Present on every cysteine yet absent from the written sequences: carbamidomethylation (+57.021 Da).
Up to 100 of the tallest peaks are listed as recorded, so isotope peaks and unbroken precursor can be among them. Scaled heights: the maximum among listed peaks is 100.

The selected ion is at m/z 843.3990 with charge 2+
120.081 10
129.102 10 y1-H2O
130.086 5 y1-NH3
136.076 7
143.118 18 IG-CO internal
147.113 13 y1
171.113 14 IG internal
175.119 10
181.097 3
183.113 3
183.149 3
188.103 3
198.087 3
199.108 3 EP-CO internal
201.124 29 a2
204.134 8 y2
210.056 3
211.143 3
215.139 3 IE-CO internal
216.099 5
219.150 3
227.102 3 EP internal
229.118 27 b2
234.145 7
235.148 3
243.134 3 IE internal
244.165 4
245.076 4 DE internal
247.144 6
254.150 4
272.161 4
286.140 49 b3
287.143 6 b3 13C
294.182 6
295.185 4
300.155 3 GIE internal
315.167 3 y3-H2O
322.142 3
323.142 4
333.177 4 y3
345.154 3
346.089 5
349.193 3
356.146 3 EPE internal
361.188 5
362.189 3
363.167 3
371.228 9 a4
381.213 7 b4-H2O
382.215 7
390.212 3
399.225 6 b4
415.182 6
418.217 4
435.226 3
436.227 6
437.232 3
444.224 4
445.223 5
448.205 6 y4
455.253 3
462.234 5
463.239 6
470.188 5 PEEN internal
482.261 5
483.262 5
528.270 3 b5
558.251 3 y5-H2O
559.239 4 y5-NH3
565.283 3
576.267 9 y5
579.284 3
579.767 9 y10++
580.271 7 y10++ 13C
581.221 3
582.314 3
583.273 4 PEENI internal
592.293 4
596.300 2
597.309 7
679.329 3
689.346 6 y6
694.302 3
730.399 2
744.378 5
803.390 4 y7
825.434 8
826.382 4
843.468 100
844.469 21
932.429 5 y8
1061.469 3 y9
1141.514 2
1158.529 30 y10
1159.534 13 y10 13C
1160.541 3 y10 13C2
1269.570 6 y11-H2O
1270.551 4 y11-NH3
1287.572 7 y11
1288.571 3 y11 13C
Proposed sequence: DIGIEPEENIQDEGK
Certainty: 99%
Elemental formula: C70H112N18O30
Explained intensity: 50%
Cleavages seen: 13 of 14
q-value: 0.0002
Protein: Uncharacterized protein (C33D9.13, C6KRJ1)
Position in protein: 344-358
Precursor neutral mass: 1684.783 Da

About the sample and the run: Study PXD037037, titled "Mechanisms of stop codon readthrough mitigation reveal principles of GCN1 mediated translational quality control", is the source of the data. Species listed for the study: Caenorhabditis elegans and Homo sapiens. The digest was prepared with trypsin. MS/MS on Q Exactive HF, fragmentation by HCD.